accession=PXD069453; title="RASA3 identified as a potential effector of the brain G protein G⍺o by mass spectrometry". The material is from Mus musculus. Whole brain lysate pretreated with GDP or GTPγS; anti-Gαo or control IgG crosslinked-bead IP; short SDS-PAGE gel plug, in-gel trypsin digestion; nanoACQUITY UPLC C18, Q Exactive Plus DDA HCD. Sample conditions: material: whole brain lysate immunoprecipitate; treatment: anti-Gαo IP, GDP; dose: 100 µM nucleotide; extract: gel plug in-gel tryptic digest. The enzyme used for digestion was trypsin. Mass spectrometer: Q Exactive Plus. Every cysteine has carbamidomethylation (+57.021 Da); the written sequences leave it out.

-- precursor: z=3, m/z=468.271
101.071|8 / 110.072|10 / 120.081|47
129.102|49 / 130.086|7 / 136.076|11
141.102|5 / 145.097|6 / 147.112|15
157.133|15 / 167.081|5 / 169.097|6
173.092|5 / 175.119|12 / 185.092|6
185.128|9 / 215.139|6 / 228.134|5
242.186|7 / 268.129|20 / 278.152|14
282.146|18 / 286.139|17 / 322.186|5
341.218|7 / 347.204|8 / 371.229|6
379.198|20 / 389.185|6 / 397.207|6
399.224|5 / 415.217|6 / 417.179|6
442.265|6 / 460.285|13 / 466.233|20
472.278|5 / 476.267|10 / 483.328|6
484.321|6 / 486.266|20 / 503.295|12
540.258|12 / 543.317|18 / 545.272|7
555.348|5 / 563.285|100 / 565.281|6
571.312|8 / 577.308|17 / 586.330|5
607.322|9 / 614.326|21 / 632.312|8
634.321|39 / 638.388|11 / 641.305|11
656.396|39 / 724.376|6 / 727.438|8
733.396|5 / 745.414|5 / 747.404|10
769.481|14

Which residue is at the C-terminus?
That is arginine (R).

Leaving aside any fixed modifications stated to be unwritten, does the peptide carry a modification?
No modification to report.

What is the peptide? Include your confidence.
1. LTEKLAAISEATR (confidence 0.90)

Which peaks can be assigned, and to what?
563.285: y5; 656.396: b6; 282.146: y5^2; 175.119: y1; 638.388: b6-H2O; 747.404: y7; 347.204: y3; 727.438: b7; 545.272: y5-H2O; 371.229: int(EKL); 442.265: int(EKLA); 215.139: b2; 586.330: y11-NH3^2; 472.278: b4

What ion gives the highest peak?
Ion: y5. m/z: 563.285. Corresponds to the last 5 residues (SEATR), charge 1+.